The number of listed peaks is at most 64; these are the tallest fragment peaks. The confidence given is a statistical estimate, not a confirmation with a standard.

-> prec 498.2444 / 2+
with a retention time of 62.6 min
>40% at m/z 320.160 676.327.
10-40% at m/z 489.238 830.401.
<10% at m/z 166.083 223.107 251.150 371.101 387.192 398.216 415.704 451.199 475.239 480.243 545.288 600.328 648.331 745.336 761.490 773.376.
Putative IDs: {"LHFFMPGF": "near certain"}
Elemental formula: C51H66N10O9S
Precursor mass error: +0.8 ppm
Share of listed intensity explained: 96%
Cleavages seen: 6 of 7
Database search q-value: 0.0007
Residues the ladder does not order: L1-H2
Explained peaks: {"y_1": 166.083, "y_2": 223.107, "y_3": 320.160, "y_4": 451.199, "y_6": 745.336, "b_2": 251.150, "b_3": 398.216, "b_4": 545.288, "b_5": 676.327, "b_6": 773.376, "b_6^2": 387.192, "b_7": 830.401, "b_7^2": 415.704, "a_5": 648.331, "p-18^2": 489.238}

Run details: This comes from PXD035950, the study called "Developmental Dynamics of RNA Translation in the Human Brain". Source organism: Homo sapiens. Proteins were cut into peptides with trypsin. Instrument: LTQ Orbitrap Velos, CID.